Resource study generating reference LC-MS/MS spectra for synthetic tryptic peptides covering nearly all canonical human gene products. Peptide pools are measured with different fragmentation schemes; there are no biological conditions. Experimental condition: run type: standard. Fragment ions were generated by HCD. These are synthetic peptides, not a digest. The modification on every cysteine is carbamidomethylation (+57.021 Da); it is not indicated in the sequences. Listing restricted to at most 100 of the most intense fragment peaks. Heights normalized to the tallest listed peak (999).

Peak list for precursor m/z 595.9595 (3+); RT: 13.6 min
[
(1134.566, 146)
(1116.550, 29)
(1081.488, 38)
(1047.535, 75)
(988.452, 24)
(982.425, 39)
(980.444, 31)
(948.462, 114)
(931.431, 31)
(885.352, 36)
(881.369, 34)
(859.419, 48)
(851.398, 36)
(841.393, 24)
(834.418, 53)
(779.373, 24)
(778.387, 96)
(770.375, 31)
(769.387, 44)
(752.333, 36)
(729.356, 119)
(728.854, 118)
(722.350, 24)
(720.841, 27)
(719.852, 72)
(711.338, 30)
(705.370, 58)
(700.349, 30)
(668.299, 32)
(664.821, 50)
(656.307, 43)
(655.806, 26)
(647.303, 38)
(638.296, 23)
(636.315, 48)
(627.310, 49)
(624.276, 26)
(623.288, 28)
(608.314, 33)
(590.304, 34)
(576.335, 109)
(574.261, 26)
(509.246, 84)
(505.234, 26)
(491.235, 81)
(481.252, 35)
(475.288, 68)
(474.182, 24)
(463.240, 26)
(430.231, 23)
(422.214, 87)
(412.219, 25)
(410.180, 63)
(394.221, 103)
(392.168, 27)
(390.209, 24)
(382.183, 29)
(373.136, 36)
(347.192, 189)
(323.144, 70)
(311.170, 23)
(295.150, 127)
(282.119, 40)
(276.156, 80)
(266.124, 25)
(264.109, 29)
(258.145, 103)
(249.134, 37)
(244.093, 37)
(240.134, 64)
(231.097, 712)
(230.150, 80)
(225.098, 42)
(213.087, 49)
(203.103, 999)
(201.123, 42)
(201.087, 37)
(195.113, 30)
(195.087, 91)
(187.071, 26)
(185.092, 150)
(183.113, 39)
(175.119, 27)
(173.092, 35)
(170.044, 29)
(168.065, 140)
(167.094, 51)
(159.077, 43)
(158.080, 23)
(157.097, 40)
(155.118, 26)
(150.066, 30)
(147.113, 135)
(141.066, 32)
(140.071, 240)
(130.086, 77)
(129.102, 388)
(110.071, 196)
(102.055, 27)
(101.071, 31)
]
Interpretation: TEVGAGHSVNEETKAEK (high, 99%)
Mods: none
Molecular formula: C73H120N22O30
Calculated monoisotopic mass: 1784.8541 Da
Error: +1.5 ppm
Explained intensity: 67%
Backbone bonds with an ion: 15 of 16
Fragment assignments: 203.103 a2 | 231.097 b2 | 129.102 y1-H2O | 110.071 immonium H | 347.192 y3 | 1134.566 y10 | 147.113 y1 | 729.356 y14^2 iso1 | 728.854 y14^2 | 948.462 y8 | 576.335 y5 | 258.145 y2-H2O | 778.387 y15^2 | 195.087 internal GH | 276.156 y2 | 230.150 internal TK | 130.086 y1-NH3 | 1047.535 y9 | 719.852 y14-H2O^2 | 323.144 internal GAGH | 475.288 y4 | 705.370 y6 | 834.418 y7 | 167.094 internal GH-CO | 664.821 y12^2 | 627.310 y11-H2O^2 | 213.087 b2-H2O | 636.315 y11^2 | 769.387 y15-H2O^2 | 225.098 internal HS | 282.119 internal GHS | 157.097 internal VG | 1081.488 b11 | 244.093 internal NE | 201.087 internal AE | 373.136 internal NEE | 173.092 internal AE-CO | 931.431 y8-NH3 | 711.338 b14-H2O^2 | 700.349 y13^2 | 1116.550 y10-H2O | 264.109 internal GHS-H2O | 102.055 immonium E | 266.124 internal AGH | 474.182 internal NEET | 430.231 internal ETKA